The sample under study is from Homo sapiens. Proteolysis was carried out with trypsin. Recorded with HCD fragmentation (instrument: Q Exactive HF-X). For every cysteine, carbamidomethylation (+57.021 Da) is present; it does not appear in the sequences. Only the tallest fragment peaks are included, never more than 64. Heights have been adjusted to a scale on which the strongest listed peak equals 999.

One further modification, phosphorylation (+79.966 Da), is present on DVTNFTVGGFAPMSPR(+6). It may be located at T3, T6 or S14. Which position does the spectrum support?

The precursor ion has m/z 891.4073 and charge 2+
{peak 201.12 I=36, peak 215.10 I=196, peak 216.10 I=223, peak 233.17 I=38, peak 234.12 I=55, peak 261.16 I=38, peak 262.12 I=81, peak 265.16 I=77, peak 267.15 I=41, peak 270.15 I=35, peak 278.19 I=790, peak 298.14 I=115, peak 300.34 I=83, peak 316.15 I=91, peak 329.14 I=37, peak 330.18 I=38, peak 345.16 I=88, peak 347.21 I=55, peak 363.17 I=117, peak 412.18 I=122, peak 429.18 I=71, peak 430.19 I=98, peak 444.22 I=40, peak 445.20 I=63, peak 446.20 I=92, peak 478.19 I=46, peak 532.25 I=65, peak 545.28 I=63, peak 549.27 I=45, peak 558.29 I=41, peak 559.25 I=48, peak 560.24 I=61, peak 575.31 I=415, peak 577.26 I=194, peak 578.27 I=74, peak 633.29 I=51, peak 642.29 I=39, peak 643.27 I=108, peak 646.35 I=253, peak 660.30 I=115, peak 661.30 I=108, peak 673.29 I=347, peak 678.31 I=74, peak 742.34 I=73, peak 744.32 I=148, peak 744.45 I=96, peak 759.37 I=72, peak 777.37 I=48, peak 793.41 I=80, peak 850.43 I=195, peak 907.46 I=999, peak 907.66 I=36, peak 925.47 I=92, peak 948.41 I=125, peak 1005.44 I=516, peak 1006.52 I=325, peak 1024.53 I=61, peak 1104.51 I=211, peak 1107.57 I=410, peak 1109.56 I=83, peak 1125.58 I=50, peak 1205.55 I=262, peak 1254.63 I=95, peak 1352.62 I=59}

y5 at 673.29, y9 at 1005.44 and y10 at 1104.51: consistent with S14, not with T6. ion(s): y5 at 673.29, y9 at 1005.44 and y11 at 1205.55 | fits: S14 | does not fit: T3. S14 is the site: DVTNFTVGGFAPMS(ph)PR(+6).

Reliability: high
Fragment assignments: 278.19: y2, 445.20: y3, 673.29: y5, 744.32: y6, 948.41: y8, 1005.44: y9, 1104.51: y10, 1205.55: y11, 1352.62: y12, 215.10: b2, 316.15: b3, 430.19: b4, 577.26: b5, 678.31: b6, 777.37: b7, 261.16: y2-17, 347.21: y3-98, 575.31: y5-98, 646.35: y6-98, 793.41: y7-98, 850.43: y8-98, 907.46: y9-98, 1006.52: y10-98, 1107.57: y11-98, 1254.63: y12-98, 298.14: b3-18, 412.18: b4-18, 559.25: b5-18, 560.24: b5-17, 660.30: b6-18, 759.37: b7-18, 549.27: a5, 201.12: VT internal, 216.10: TN internal, 234.12: NF-28 internal, 262.12: NF internal, 345.16: TNF-18 internal, 363.17: TNF internal